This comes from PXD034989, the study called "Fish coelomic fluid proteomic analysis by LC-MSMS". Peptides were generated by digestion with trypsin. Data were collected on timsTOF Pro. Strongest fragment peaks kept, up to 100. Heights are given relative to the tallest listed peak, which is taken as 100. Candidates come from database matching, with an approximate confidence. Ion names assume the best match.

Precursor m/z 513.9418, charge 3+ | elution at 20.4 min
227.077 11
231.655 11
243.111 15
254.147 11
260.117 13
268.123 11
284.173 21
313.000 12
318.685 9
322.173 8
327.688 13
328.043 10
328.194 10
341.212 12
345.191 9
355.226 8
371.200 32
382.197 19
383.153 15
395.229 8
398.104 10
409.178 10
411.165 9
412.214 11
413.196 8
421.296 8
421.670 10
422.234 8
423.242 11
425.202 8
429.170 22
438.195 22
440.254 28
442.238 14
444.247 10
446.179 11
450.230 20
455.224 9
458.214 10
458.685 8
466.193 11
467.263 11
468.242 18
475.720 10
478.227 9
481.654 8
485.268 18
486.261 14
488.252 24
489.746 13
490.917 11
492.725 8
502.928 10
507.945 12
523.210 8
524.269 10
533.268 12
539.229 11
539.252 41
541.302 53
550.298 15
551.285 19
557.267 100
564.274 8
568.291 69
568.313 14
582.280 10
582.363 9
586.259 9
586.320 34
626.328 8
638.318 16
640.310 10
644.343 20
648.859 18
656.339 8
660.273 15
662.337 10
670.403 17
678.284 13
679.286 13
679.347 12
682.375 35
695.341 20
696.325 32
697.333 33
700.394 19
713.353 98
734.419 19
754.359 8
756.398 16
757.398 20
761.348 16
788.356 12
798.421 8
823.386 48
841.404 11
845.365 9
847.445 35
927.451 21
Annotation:
284.173	y2
371.200	y3
442.238	y4
557.267	y5
656.339	y6
713.353	y7
841.404	y8
648.859	y12^2
485.268	b4
586.320	b5
539.252	y5-H2O
638.318	y6-H2O
695.341	y7-H2O
696.325	y7-NH3
823.386	y8-H2O
412.214	y8-H2O^2
467.263	b4-H2O
468.242	b4-NH3
568.313	b5-H2O
682.375	b6-NH3
507.945	precursor-H2O^3
Possible peptides:
#1 QDKLTLQGVDASHK, probability 0.99
PTMs: none
Elemental formula: C65H110N20O23
Mass error: -1.1 ppm
Intensity explained: 36%
Bonds covered: 10 of 13
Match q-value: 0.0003
Precursor neutral mass: 1538.804 Da
Residues whose order the peaks leave open: Q1-D2, K3-L4, H13-K14